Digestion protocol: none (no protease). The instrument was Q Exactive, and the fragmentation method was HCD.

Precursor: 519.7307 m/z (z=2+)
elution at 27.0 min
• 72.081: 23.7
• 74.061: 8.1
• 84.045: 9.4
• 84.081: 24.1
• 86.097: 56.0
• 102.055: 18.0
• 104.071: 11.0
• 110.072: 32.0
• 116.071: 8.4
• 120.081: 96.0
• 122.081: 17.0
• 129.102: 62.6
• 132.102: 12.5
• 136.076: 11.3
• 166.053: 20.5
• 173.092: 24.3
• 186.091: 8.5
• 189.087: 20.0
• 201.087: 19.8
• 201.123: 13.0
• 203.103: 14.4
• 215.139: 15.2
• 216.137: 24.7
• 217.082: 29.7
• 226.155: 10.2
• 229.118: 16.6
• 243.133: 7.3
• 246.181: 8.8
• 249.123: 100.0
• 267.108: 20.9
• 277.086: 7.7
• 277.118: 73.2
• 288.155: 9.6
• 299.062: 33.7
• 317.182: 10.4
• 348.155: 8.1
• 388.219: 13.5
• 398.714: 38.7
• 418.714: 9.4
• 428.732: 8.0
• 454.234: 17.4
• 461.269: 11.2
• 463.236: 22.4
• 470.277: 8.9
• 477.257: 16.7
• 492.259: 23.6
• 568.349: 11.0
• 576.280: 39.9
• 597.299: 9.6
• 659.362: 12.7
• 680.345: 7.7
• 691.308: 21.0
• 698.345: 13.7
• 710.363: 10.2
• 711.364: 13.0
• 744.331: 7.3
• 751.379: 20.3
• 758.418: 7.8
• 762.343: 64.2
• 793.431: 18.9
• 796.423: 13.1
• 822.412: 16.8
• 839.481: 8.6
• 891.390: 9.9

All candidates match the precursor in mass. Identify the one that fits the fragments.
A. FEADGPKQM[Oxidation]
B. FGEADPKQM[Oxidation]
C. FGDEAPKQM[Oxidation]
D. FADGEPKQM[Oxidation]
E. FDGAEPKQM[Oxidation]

The answer is A, FEADGPKQM[Oxidation].

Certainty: 99%
Peak annotations:
y1: 166.053
y5: 576.280
y6: 691.308
y7: 762.343
y8: 891.390
b2: 277.118
b3: 348.155
y2-NH3: 277.086
y7-CH4SO: 698.345
y7-H2O: 744.331
a2: 249.123
Imm-E-H2O: 84.045
Imm-K-NH3: 84.081
Imm-E: 102.055
Imm-F: 120.081